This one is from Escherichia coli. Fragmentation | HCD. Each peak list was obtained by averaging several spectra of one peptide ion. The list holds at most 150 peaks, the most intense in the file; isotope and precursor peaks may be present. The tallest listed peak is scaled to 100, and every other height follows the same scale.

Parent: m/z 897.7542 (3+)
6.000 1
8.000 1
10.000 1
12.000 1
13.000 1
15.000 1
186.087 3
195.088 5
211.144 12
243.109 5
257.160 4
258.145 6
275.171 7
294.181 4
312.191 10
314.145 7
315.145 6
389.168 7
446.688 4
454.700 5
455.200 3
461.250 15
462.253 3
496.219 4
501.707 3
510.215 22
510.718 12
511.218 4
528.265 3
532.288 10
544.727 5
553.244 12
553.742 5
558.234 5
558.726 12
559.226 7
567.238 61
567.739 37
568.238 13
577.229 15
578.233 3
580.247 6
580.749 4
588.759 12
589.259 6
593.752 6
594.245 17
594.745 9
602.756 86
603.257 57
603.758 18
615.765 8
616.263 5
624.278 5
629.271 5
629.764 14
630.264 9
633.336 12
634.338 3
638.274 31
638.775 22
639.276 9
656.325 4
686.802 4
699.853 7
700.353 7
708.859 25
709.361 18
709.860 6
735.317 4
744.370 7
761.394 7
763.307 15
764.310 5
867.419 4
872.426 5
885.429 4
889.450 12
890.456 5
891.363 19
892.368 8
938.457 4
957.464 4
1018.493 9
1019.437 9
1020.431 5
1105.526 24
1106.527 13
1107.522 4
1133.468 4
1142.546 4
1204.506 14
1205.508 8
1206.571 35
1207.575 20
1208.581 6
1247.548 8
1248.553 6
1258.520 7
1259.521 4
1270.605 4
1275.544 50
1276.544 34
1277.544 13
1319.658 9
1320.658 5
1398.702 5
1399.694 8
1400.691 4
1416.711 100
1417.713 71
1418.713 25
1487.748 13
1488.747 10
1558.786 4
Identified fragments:
275.171 → y2 +QK
461.250 → y3 +W
532.288 → y4 +A
633.336 → y5 +T
761.394 → y6 +Q
889.450 → y7 +Q
1018.493 → y8 +E
1105.526 → y9 +S
1206.571 → y10 +T
1319.658 → y11 +L
1416.711 → y12 +P
708.859 → y12++
1487.748 → y13 +A
744.370 → y13++
1558.786 → y14 +A
195.088 → b2 +HG
389.168 → b4 +GH
577.229 → b6 +GM
763.307 → b7 +W
891.363 → b8 +Q
510.215 → b9++ +Q
1133.468 → b10 +N
567.238 → b10++
1204.506 → b11 +A
602.756 → b11++
1275.544 → b12 +A
638.274 → b12++
686.802 → b13++ +P
257.160 → y2-H2O
258.145 → y2-NH3
872.426 → y7-NH3
1398.702 → y12-H2O
1399.694 → y12-NH3
699.853 → y12-H2O++
501.707 → b9-NH3++
558.234 → b10-H2O++
558.726 → b10-NH3++
593.752 → b11-H2O++
594.245 → b11-NH3++
1258.520 → b12-NH3
629.271 → b12-H2O++
629.764 → b12-NH3++
735.317 → a7
1247.548 → a12
186.087 → internal-NA
211.144 → internal-PL
243.109 → internal-QN
294.181 → internal-PLT-H2O
312.191 → internal-PLT
314.145 → internal-QNA
315.145 → internal-WQ
528.265 → internal-PLTSE
656.325 → internal-PLTSEQ
462.253 → y3 iso1
510.718 → b9++ iso1
511.218 → b9++ iso2
559.226 → b10-NH3++ iso1
567.739 → b10++ iso1
568.238 → b10++ iso2
578.233 → b6 iso1
594.745 → b11-NH3++ iso1
603.257 → b11++ iso1
603.758 → b11++ iso2
630.264 → b12-NH3++ iso1
634.338 → y5 iso1
638.775 → b12++ iso1
639.276 → b12++ iso2
700.353 → y12-H2O++ iso1
709.361 → y12++ iso1
709.860 → y12++ iso2
764.310 → b7 iso1
890.456 → y7 iso1
892.368 → b8 iso1
1106.527 → y9 iso1
1107.522 → y9 iso2
1205.508 → b11 iso1
1207.575 → y10 iso1
1208.581 → y10 iso2
1248.553 → a12 iso1
1259.521 → b12-NH3 iso1
1276.544 → b12 iso1
1277.544 → b12 iso2
1320.658 → y11 iso1
1400.691 → y12-NH3 iso1
1417.713 → y12 iso1
1418.713 → y12 iso2
1488.747 → y13 iso1
Peptide call: HGGHGMWQQNAAPLTSEQQTAWQK
Estimated probability: 99%
Close rivals: none close
PTMs: none
Share of listed intensity explained: 91%
Residues whose order the peaks leave open: H1-G2, G3-H4, G5-M6, Q23-K24